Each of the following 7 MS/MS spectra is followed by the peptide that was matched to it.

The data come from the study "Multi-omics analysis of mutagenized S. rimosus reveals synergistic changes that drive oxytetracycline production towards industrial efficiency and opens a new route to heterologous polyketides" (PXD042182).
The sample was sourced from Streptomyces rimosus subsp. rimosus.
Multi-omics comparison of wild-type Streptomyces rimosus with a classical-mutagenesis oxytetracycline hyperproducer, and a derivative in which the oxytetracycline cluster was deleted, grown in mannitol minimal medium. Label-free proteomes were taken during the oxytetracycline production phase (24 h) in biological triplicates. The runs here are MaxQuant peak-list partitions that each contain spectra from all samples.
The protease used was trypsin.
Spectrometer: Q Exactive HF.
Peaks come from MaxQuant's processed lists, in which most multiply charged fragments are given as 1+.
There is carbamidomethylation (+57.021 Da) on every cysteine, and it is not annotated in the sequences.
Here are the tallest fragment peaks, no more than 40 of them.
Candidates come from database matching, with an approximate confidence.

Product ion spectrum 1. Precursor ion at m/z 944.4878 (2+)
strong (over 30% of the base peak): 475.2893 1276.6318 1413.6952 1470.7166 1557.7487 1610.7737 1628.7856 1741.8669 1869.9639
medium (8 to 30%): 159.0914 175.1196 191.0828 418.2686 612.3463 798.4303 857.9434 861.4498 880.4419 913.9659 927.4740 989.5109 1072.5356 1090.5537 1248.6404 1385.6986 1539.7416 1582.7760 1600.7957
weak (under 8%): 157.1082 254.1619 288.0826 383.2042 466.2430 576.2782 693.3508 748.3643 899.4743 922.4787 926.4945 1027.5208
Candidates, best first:
1. RPETTYIQTWHGSALK [99%]
Calculated mass: 1886.9639 Da
Precursor error: -1.5 ppm
Residues the ladder does not order: R1-P2, T4-Y6
Peak annotations: b14 1628.7856, b14-H2O 1610.7737, b13 1557.7487, b15 1741.8669, b10 1276.6318, b11 1413.6952, y5 475.2893, b12 1470.7166, y6 612.3463, b13-H2O 1539.7416, a10 1248.6404, b9 1090.5537, b7 861.4498, a14 1600.7957, a11 1385.6986, y7 798.4303, immonium W 159.0914, b9-H2O 1072.5356, b8 989.5109, y4 418.2686, y8 899.4743, b4-H2O 466.2430, b6 748.3643, b2 254.1619, b3 383.2042

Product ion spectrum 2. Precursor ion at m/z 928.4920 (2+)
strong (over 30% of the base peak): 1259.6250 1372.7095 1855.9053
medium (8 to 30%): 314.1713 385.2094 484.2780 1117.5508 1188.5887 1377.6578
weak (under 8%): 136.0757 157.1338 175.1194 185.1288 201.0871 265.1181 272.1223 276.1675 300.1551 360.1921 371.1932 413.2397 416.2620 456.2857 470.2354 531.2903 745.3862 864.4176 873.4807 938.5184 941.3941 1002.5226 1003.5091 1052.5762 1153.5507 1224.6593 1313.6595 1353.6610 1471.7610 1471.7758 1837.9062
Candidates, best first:
1. LAEAVIAADEKVDDLQR [99%]
Calculated mass: 1854.9687 Da
Precursor error: +0.4 ppm
Residues the ladder does not order: L1-A2, V12-D13, L15-Q16
Peak annotations: y11 1259.6250, y12 1372.7095, y10 1188.5887, b4 385.2094, b5 484.2780, y9 1117.5508, b3 314.1713, y3 416.2620, b2 185.1288, y13 1471.7758, y1 175.1194, y4 531.2903, y8 1002.5226, a5 456.2857, y7 873.4807, int(AEAV) 371.1932, int(EAV) 300.1551, int(AEA) 272.1223, int(AE) 201.0871, y6 745.3862, a2 157.1338, int(EAVI) 413.2397

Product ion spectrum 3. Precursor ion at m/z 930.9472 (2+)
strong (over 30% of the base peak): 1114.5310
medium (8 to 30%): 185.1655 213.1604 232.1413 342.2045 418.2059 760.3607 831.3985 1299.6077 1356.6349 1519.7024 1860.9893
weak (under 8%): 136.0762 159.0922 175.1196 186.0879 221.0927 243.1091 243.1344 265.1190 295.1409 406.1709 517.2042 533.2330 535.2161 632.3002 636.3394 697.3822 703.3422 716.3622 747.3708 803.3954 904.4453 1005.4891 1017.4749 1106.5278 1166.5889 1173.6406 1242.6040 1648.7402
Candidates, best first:
1. VIEYGGQPWAGAVDADGR [99%]
Calculated mass: 1859.8802 Da
Precursor error: -0.2 ppm
Residues the ladder does not order: V1-I2, G6-Q7, A15-D16
Peak annotations: y11 1114.5310, y8 760.3607, y14 1356.6349, y2 232.1413, a2 185.1655, y9 831.3985, b2 213.1604, b3 342.2045, y4 418.2059, y15 1519.7024, y13 1299.6077, int(YGGQ) 406.1709, y10 1017.4749, y5 533.2330, y16 1648.7402, y1 175.1196, y6 632.3002, int(GGQ) 243.1091, immonium W 159.0922, y7 703.3422, int(GQ) 186.0879, b7 747.3708, immonium Y 136.0762, int(IE) 243.1344, int(YG) 221.0927

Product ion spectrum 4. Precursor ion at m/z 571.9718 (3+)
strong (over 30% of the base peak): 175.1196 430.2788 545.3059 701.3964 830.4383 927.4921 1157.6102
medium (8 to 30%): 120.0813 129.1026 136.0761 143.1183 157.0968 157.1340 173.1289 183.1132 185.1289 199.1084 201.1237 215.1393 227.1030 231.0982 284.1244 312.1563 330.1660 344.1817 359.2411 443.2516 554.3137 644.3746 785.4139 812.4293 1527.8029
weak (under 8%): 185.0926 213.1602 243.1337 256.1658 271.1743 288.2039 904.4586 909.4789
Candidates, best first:
1. VTEIVGTSPEGVDAAIR [99%]
Calculated mass: 1712.8945 Da
Precursor error: -0.5 ppm
Residues the ladder does not order: V1-T2, V5-S8
Peak annotations: y9 927.4921, y7 701.3964, y5 545.3059, y1 175.1196, y4 430.2788, y8 830.4383, int(PE) 227.1030, b3-H2O 312.1563, int(VG-CO) 129.1026, b4 443.2516, b2 201.1237, int(AI-CO) 157.1340, int(AI) 185.1289, b2-H2O 183.1132, a2 173.1289, int(PE-CO) 199.1084, b3 330.1660, int(TEI) 344.1817, y6 644.3746, int(VG) 157.0968, int(EI-CO) 215.1393, y8-H2O 812.4293, int(PEG) 284.1244, y3 359.2411, int(TE) 231.0982, int(SP) 185.0926, int(AAI) 256.1658, y2-NH3 271.1743, y9-H2O 909.4789, int(EI) 243.1337, int(IV) 213.1602, y2 288.2039

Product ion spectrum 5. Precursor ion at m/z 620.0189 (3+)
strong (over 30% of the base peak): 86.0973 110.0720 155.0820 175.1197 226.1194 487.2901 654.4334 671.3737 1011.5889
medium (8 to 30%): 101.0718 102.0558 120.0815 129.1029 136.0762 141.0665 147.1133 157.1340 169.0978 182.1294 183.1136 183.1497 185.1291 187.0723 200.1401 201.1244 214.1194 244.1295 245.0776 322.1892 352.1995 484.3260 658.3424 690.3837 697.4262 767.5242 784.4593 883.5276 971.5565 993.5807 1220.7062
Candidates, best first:
1. ADTLTLHLPQAPLPTAAK [90%]
Calculated mass: 1857.0360 Da
Precursor error: -0.6 ppm
Residues the ladder does not order: A1-D2, T3-L8, P9-A11, P12-L13, P14-A17
Peak annotations: immonium L/I 86.0973, int(TAA-H2O) 226.1194, y5 487.2901, immonium H 110.0720, y2-H2O 200.1401, y7 697.4262, y10 993.5807, y1-H2O 129.1029, immonium Q 101.0718, b2 187.0723, y2-NH3 201.1244, int(TAA) 244.1295, int(TLH) 352.1995, y1 147.1133

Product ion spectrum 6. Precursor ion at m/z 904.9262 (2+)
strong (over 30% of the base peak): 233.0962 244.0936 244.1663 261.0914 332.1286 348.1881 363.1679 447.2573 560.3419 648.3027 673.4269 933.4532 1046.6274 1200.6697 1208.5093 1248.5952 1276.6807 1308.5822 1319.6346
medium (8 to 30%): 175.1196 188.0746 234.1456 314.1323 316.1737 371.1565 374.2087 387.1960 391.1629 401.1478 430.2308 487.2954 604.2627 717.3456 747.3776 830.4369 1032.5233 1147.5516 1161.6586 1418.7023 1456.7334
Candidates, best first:
1. GADFVATDVWVSMGEPK [99%]
Calculated mass: 1807.8451 Da
Precursor error: -4.0 ppm
Residues the ladder does not order: G1-D3, A6-T7, G14-E15, P16-K17
Peak annotations: y12 1319.6346, b3 244.0936, y6 648.3027, b12 1248.5952, a4 363.1679, y2 244.1663, y8 933.4532, b4 391.1629, y7 747.3776, y4 430.2308, y13 1418.7023, y10 1147.5516, y9 1032.5233

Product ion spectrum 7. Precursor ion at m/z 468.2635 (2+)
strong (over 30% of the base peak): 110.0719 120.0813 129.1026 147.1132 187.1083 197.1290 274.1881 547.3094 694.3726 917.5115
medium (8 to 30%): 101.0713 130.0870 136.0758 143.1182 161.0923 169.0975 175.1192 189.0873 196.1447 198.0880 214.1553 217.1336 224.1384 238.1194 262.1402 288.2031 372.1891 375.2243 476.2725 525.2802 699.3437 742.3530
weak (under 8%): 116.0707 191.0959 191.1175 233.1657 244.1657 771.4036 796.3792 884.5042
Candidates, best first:
1. QLFATLDK [99%]
Calculated mass: 934.5124 Da
Precursor error: +0.1 ppm
Residues the ladder does not order: Q1-L2
Peak annotations: immonium F 120.0813, y6 694.3726, y1-H2O 129.1026, y5 547.3094, y1 147.1132, y2 262.1402, y4 476.2725, a2 214.1553, y1-NH3 130.0870, b2-H2O 224.1384, a1 101.0713, b3-NH3 372.1891, y3 375.2243, b7-H2O 771.4036